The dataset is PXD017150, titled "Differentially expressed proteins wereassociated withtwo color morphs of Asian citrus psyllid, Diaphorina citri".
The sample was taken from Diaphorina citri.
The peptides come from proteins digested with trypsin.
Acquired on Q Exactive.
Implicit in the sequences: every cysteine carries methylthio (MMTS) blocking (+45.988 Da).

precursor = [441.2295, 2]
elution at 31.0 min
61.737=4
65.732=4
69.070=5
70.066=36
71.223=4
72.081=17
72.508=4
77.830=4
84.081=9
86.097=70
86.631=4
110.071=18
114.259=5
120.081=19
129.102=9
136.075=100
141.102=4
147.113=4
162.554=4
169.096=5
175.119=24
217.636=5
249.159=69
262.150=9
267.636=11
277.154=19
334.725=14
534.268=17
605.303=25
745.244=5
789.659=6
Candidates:
1) YIAPFDR [likely, 70%]
2) another sequence or form [long shot, 30%]
Interpreted peaks: 136.075 (imm. Y); 86.097 (imm. L/I); 249.159 (a2); 70.066 (imm. P); 605.303 (y5); 175.119 (y1); 277.154 (b2); 120.081 (imm. F); 534.268 (y4); 267.636 (y4++); 169.096 (int AP); 141.102 (int AP-CO)